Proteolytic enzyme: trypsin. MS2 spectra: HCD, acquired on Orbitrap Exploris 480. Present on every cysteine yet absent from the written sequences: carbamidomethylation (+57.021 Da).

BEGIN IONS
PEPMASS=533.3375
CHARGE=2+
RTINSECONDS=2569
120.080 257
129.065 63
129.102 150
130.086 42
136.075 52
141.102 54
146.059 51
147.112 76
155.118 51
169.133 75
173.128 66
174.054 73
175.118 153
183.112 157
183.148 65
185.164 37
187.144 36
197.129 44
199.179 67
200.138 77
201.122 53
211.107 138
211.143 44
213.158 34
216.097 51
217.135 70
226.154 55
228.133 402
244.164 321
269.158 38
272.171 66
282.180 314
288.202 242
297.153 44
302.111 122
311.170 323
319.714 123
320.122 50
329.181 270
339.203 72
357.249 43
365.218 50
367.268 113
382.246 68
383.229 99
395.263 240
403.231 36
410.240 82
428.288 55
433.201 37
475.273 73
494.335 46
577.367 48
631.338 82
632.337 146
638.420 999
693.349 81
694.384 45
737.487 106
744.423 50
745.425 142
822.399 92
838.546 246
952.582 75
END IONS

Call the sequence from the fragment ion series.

Precursor neutral mass is 1064.660 Da (m/z 533.3375, charge state 2+).

y series read C-terminus first; origin at water plus a proton (19.018):
y1 147.112: +128.094 = K
y2 244.164: +97.052 = P
y3 357.249: +113.085 = L/I
y4 428.288: +71.039 = A
y6 638.420: +210.132 = a gap that may be L/I + P (this step gives no order)
y7 737.487: +99.067 = V
y8 838.546: +101.059 = T
y9 952.582: +114.036 = N
From the last y ion to the intact peptide (MH+): 113.09 = L/I

b ladder (N-terminus first), start = proton (1.007):
b2 228.133: +227.126 = a gap that may be A + R, or L/I + N, or Q + V (this step gives no order)
b3 329.181: +101.048 = T

These singly charged ions give only part of the sequence: LNTV<gap 210.132>ALPK. L is written for L/I.

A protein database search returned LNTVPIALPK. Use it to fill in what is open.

The gap of 210.132 is PI, calculated 210.137.
The peptide's calculated mass is 1064.659 Da.

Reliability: 99%
What each peak is: 129.102: y1-H2O | 130.086: y1-NH3 | 147.112: y1 | 169.133: int. VP-CO | 173.128: int. TV-CO | 183.112: int. TV-H2O | 183.148: int. PI-CO | 197.129: int. VP | 200.138: a2 | 201.122: int. TV | 211.107: b2-NH3 | 211.143: int. PI | 216.097: int. NT | 226.154: y2-H2O | 228.133: b2 | 244.164: y2 | 282.180: int. PIA | 311.170: b3-H2O | 319.714: y6^2 | 329.181: b3 | 357.249: y3 | 395.263: int. PIAL | 410.240: b4-H2O | 428.288: y4 | 638.420: y6 | 737.487: y7 | 838.546: y8 | 952.582: y9